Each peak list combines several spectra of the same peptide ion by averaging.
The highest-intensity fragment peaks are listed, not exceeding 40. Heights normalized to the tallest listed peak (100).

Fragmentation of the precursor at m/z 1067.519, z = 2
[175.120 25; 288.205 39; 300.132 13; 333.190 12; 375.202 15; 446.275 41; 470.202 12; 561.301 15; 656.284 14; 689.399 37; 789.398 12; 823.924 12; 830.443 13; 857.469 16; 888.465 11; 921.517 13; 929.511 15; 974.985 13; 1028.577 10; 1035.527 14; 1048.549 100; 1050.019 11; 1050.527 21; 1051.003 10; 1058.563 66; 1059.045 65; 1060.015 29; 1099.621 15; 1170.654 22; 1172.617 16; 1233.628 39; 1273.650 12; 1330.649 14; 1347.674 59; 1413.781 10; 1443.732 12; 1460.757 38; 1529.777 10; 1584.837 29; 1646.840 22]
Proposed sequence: NANSTWLNGQPFDKDLSAR
Probability correct: 99%
Theoretical neutral mass: 2133.0239 Da
Cleavages seen: 12 of 18
Stretches of unproven order: N1-A2, S4-T5, G9-Q10, P11-D13, S17-A18
Annotation:
[175.120 25 = y(1); 288.205 39 = unassigned; 300.132 13 = b(3); 333.190 12 = y(3); 375.202 15 = unassigned; 446.275 41 = y(4); 470.202 12 = b(5)-H2O; 561.301 15 = y(5); 656.284 14 = b(6)-H2O; 689.399 37 = y(6); 789.398 12 = unassigned; 823.924 12 = y(14)++; 830.443 13 = unassigned; 857.469 16 = unassigned; 888.465 11 = unassigned; 921.517 13 = unassigned; 929.511 15 = unassigned; 974.985 13 = y(17)++; 1028.577 10 = unassigned; 1035.527 14 = unassigned; 1048.549 100 = y(9); 1050.019 11 = unassigned; 1050.527 21 = unassigned; 1051.003 10 = unassigned; 1058.563 66 = unassigned; 1059.045 65 = unassigned; 1060.015 29 = unassigned; 1099.621 15 = unassigned; 1170.654 22 = unassigned; 1172.617 16 = unassigned; 1233.628 39 = y(11); 1273.650 12 = unassigned; 1330.649 14 = unassigned; 1347.674 59 = y(12); 1413.781 10 = unassigned; 1443.732 12 = y(13)-NH3; 1460.757 38 = y(13); 1529.777 10 = unassigned; 1584.837 29 = unassigned; 1646.840 22 = y(14)]

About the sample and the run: Sampled organism(s): Escherichia coli. Fragmented using HCD.